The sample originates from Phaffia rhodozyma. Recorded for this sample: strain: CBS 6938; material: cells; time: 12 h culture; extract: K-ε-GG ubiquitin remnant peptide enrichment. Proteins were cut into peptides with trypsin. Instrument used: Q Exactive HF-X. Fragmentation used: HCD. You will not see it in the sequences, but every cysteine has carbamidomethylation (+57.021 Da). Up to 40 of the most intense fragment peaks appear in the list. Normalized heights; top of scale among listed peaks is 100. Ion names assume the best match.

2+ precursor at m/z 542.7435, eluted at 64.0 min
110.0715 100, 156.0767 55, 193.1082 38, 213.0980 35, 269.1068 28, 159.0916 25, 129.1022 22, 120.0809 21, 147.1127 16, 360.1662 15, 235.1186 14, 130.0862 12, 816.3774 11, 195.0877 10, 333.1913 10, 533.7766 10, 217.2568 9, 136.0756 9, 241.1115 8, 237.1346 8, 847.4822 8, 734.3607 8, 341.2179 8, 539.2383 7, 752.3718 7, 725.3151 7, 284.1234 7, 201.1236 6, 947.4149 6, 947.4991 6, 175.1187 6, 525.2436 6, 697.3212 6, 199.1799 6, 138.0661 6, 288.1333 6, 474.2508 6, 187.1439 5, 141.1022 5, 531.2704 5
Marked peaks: y1 = 156.0767, y2 = 213.0980, y3 = 360.1662, y7 = 816.3774, y8 = 947.4149, b2 = 269.1068, b5 = 539.2383, b6 = 725.3151, y1-H2O = 138.0661, y2-H2O = 195.0877, a2 = 241.1115, a6 = 697.3212, immonium H = 110.0715, immonium F = 120.0809, immonium W = 159.0916
Top hit: HMGVNWFGH (prob. 99%)
Mods: none | Formula: C50H65N15O11S | Theoretical neutral mass: 1083.4709 Da | Matched intensity: 59% | Backbone bonds with an ion: 6 of 8 | Source protein: Short-chain dehydrogenase (A0A0F7SEF7) | Neutral mass: 1083.472 Da